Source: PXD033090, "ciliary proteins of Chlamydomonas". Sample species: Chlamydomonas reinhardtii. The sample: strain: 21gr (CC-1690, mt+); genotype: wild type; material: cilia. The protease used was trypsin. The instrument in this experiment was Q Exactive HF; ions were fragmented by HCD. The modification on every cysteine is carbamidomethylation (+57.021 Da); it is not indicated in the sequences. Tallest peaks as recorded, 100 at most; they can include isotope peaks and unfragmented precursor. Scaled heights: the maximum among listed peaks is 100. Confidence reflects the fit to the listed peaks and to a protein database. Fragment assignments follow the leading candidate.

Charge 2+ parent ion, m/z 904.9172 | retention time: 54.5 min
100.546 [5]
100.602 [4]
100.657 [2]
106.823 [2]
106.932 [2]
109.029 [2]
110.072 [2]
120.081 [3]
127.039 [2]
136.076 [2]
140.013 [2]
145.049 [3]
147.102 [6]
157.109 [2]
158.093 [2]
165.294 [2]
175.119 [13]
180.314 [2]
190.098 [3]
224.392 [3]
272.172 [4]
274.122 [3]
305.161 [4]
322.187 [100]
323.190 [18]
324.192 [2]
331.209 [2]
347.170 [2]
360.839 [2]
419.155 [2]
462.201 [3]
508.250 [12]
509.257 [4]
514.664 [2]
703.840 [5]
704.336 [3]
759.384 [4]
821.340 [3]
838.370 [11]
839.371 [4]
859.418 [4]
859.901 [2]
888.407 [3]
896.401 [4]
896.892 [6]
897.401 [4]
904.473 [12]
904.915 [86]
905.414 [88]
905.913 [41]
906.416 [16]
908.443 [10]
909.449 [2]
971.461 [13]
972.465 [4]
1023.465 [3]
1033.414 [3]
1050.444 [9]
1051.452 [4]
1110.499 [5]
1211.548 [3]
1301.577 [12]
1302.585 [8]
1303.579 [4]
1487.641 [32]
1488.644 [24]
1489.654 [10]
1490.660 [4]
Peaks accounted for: y1 +R (175.119), y2 +F (322.187), y4 +AD (508.250), y7 +NTD (838.370), y9 +PD (1050.444), y12^2 +SIR (703.840), b2 +IC (274.122), b6 (759.384), b8 +PD (971.461), b11 +NTD (1301.577), b13 +AD (1487.641), y1-18 (157.109), y1-17 (158.093), y2-17 (305.161), y7-17 (821.340), y9-17 (1033.414), precursor-17^2 (896.401), precursor^2 (904.915), F immonium (120.081), y2+i (323.190), y2+2i (324.192), y4+i (509.257), y12^2+i (704.336), y7+i (839.371), precursor^2+i (905.414), precursor^2+2i (905.913), precursor^2+3i (906.416), b8+i (972.465), y9+i (1051.452), b11+i (1302.585), b11+2i (1303.579), b13+i (1488.644), b13+2i (1489.654), b13+3i (1490.660)
Ranking:
1) ICESIRPDNTDADFR, very strong
PTMs: only the fixed ones | Chemical formula: C74H117N23O28S | Monoisotopic mass: 1807.8159 Da | Precursor error: +2.2 ppm | Explained intensity: 83% | Bonds covered: 7 of 14 | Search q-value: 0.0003 | From protein: AAA+ ATPase domain-containing protein (CHLRE_02g107050v5, A0A2K3E2P7) | Protein's organism: Chlamydomonas reinhardtii | Order not shown by the fragments: I1-C2, S4-R6, P7-D8, N9-D11, A12-D13